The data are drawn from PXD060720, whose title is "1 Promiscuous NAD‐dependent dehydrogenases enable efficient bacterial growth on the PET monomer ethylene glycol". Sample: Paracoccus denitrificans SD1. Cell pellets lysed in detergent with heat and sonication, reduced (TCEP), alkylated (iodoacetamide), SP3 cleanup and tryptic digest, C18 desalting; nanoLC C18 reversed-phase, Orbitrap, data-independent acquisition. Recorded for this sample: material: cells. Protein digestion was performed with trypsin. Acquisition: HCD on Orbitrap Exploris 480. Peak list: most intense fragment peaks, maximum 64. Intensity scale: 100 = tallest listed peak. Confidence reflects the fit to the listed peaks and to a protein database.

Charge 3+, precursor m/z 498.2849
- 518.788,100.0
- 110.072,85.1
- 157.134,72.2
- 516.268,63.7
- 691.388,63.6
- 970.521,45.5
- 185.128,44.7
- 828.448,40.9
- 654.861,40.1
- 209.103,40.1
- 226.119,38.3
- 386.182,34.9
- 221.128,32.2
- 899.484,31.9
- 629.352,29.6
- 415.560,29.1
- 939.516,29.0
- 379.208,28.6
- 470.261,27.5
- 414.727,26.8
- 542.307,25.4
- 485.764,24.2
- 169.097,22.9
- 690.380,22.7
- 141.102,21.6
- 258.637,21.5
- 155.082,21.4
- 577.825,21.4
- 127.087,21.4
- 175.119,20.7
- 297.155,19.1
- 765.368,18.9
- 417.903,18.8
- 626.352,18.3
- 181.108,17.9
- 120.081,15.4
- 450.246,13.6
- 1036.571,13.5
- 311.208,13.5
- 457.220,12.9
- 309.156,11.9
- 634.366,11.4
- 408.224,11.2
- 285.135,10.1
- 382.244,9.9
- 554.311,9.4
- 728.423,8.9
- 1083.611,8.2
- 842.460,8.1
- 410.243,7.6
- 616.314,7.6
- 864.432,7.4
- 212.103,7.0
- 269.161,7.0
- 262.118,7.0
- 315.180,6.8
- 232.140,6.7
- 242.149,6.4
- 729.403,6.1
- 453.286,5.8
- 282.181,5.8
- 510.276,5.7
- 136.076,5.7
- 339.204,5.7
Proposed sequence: LAGPAIAAHGGAFLAR, confident
Modifications: none
Formula: C68H109N21O17
Calculated mass: 1491.8310 Da
Precursor mass error: +1.2 ppm
Explained intensity: 61%
Bond coverage: 11 of 15
Taxon: Paracoccus denitrificans
Ions assigned:
imm(H): 110.072
a2: 157.134
y7: 691.388
y10: 970.521
b2: 185.128
y8: 828.448
y14^2+: 654.861
int. AH: 209.103
int. AGP: 226.119
y9: 899.484
y8^2+: 414.727
y11^2+: 542.307
y10^2+: 485.764
int. PA: 169.097
y15^2+: 690.380
int. PA-CO: 141.102
int. GP: 155.082
y12^2+: 577.825
int. GP-CO: 127.087
y1: 175.119
int. AGPA: 297.155
y13^3+: 417.903
y13^2+: 626.352
int. AH-CO: 181.108
imm(F): 120.081
y9^2+: 450.246
a4: 311.208
y6: 634.366
a5: 382.244
y11: 1083.611
b5: 410.243
b3: 242.149
int. PAI: 282.181
b4: 339.204